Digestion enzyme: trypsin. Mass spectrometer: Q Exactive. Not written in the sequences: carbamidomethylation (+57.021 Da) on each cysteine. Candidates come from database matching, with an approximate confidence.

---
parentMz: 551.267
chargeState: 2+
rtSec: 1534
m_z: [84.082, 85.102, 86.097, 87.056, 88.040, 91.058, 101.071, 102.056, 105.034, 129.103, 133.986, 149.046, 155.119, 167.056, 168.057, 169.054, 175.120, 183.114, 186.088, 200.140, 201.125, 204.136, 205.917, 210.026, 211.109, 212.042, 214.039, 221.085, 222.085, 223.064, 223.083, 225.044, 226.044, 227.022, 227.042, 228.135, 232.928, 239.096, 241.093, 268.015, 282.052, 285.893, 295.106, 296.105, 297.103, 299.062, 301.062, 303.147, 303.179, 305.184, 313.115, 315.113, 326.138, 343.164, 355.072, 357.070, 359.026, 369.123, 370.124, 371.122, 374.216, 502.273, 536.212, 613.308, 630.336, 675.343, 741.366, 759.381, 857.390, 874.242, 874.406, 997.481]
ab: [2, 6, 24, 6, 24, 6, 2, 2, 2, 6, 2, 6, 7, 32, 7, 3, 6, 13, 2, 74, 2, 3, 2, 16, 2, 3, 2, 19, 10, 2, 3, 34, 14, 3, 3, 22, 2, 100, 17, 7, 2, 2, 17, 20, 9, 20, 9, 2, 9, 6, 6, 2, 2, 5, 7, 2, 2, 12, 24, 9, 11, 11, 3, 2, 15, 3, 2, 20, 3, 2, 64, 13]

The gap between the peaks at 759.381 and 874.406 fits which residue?
The two peaks differ by 115.025; this matches aspartate (D), residue mass 115.027.

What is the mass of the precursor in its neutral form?
1100.519 Da. Working: subtract the proton mass 1.00728 from the m/z, then multiply by 2.

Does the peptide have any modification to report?
No, none to report.

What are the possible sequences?
NLDEQQAGAR (almost certain)

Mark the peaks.
175.120 = y1 +R, 303.179 = y3 +GA, 374.216 = y4 +A, 502.273 = y5 +Q, 630.336 = y6 +Q, 759.381 = y7 +E, 874.406 = y8 +D, 228.135 = b2 +NL, 343.164 = b3 +D, 613.308 = y6-NH3, 741.366 = y7-H2O, 211.109 = b2-NH3, 326.138 = b3-NH3, 87.056 = a1, 200.140 = a2, 86.097 = L/I immonium, 88.040 = D immonium, 101.071 = Q immonium, 102.056 = E immonium

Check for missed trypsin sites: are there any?
There are none.

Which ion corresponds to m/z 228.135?
Ion: b2. m/z: 228.135. Corresponds to the first 2 residues (NL), charge 1+.